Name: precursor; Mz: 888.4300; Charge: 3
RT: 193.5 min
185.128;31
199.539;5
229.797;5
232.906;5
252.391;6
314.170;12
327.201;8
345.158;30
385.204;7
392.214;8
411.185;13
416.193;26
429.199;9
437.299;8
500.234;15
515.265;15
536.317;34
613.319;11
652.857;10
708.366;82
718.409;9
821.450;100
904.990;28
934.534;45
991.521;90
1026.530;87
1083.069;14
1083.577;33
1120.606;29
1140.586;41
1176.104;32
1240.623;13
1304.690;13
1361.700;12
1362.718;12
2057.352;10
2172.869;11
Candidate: C(cam)ALAVFSM(ox)GSGGFGPSWILGDTFIR isolated at M+1, very likely
Modified residues: carbamidomethylation on C1 and oxidation on M8; Molecular formula: C121H180N30O34S2; Backbone bonds with an ion: 10 of 24; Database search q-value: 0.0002; Source protein: Aspartic protease 1 (asp-1, G5EEI4); Location: 349-373
Fragment ions: 536.317 is y(4)+; 708.366 is y(6)+; 821.450 is y(7)+; 934.534 is y(8)+; 1120.606 is y(9)+; 1304.690 is y(11)+; 652.857 is y(11)++; 1361.700 is y(12)+; 345.158 is b(3)+; 416.193 is b(4)+; 515.265 is b(5)+; 185.128 is int. AL

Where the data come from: The sample is from Caenorhabditis elegans. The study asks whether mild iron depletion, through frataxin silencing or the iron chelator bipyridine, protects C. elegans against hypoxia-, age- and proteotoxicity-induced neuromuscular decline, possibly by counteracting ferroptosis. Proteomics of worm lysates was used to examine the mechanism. The sample: material: whole worms; extract: tryptic digest of worm lysate. Cleavage enzyme: trypsin. The instrument was Q Exactive.